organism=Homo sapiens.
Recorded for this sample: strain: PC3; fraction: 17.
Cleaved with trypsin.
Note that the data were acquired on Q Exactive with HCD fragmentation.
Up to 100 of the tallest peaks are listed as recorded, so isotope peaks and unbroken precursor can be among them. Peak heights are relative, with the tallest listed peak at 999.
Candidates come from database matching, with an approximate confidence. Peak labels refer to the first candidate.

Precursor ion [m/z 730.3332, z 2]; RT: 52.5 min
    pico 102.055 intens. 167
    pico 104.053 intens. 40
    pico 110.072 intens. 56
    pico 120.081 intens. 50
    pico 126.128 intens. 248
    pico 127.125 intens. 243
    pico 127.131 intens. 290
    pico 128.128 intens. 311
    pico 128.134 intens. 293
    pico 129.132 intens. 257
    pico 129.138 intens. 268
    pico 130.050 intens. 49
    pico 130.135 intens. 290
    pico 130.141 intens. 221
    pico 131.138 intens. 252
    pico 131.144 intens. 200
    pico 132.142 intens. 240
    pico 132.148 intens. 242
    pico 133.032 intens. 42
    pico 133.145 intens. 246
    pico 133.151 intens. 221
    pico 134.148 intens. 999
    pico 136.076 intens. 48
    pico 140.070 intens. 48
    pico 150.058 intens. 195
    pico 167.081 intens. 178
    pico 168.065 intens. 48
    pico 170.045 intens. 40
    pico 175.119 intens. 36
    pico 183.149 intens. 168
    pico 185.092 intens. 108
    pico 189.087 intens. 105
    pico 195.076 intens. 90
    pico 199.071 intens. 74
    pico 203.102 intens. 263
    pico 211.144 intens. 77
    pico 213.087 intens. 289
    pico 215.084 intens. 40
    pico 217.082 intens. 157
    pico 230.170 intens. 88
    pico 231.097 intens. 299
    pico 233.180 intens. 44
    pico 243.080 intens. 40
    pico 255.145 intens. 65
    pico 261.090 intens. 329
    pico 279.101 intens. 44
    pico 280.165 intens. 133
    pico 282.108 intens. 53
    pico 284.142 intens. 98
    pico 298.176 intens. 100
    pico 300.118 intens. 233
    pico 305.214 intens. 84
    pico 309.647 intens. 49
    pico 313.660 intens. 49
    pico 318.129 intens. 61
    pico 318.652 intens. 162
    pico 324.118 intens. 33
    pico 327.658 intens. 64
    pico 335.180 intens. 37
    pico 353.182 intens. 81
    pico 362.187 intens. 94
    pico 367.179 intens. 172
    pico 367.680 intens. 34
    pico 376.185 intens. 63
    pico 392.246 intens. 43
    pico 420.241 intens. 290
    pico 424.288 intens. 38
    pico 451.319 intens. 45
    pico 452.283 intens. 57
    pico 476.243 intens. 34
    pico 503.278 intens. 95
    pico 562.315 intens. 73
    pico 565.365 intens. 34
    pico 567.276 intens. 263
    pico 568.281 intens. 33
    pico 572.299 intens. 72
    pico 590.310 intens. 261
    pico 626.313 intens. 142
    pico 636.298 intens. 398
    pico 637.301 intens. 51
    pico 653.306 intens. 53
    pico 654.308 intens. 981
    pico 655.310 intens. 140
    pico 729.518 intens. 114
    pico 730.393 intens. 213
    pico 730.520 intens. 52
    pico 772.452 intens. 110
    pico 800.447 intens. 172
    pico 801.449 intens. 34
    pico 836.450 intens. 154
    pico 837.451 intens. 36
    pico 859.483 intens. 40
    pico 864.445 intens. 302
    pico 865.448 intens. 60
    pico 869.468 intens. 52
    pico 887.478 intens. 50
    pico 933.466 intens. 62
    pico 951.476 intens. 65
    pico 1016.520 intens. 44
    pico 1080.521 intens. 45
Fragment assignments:
y1	150.058
y2	279.101
b1	420.241
b2	567.276
b3	654.308
b5	864.445
b6	951.476
b7	1080.521
y2-H2O	261.090
b2-CH4SO	503.278
b3-CH4SO	590.310
b3-H2O	636.298
b5-CH4SO	800.447
b6-CH4SO	887.478
b6-H2O	933.466
b7-CH4SO	1016.520
a1	392.246
a3	626.313
a5	836.450
int(SPL-H2O)	280.165
int(SPL)	298.176
int(SET-H2O)	300.118
int(SET)	318.129
Imm-E	102.055
Imm-M	104.053
whole tag	305.214
reporter ion	126.128
reporter ion	127.125
reporter ion	127.131
reporter ion	128.128
reporter ion	128.134
reporter ion	129.132
reporter ion	129.138
reporter ion	130.135
reporter ion	130.141
reporter ion	131.138
reporter ion	131.144
reporter ion	132.142
reporter ion	132.148
reporter ion	133.145
reporter ion	133.151
reporter ion	134.148
b2 iso1	568.281
b3-H2O iso1	637.301
b3 iso1	655.310
b5-CH4SO iso1	801.449
a5 iso1	837.451
b5 iso1	865.448
Likeliest peptide: [TMTpro]-DM[Oxidation]SPLSETEM
Certainty: very strong, 99%
Not ruled out: none in contention
Theoretical neutral mass: 1458.6543 Da; Cleavages seen: 8 of 9; Organism: Homo sapiens; Precursor neutral mass: 1458.652 Da; Peptide ends: one end was not made by the enzyme